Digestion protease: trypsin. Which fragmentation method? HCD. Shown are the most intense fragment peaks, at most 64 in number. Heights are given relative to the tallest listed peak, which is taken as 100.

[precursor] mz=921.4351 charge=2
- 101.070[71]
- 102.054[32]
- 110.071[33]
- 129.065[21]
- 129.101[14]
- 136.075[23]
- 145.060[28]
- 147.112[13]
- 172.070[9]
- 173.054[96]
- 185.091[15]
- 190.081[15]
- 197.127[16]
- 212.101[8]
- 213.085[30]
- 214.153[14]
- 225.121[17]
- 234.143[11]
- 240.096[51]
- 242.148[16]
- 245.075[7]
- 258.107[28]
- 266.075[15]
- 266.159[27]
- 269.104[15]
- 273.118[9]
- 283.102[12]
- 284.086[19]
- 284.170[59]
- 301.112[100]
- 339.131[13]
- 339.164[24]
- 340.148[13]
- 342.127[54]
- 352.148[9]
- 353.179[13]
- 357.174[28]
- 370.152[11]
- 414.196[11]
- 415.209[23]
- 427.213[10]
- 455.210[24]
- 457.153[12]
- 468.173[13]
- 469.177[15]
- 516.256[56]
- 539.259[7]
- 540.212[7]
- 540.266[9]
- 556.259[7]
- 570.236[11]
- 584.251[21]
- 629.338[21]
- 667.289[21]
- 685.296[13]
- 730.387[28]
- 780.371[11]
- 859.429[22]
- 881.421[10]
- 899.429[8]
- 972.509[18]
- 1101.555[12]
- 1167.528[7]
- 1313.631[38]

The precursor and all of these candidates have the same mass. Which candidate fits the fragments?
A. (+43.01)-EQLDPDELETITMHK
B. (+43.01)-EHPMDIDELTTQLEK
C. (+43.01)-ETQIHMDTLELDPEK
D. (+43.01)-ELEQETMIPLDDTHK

A. How many b and y ions match? 13 for A, 2 for B, 2 for C and 3 for D.

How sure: confident, 99%
Annotation: 147.112 is y1; 284.170 is y2; 415.209 is y3; 516.256 is y4; 629.338 is y5; 730.387 is y6; 859.429 is y7; 972.509 is y8; 1101.555 is y9; 1313.631 is y11; 173.054 is b1; 301.112 is b2; 414.196 is b3; 129.101 is y1-H2O; 266.159 is y2-H2O; 283.102 is b2-H2O; 284.086 is b2-NH3; 145.060 is a1; 273.118 is a2; 185.091 is DP-CO internal; 213.085 is DP internal; 214.153 is QL-CO internal; 242.148 is QL internal; 245.075 is DE internal; 269.104 is MH internal; 342.127 is PDE internal; 357.174 is QLD internal; 370.152 is TMH internal; 455.210 is PDEL internal; 457.153 is DPDE internal; 584.251 is PDELE internal; 685.296 is PDELET internal; 101.070 is immonium Q; 102.054 is immonium E; 110.071 is immonium H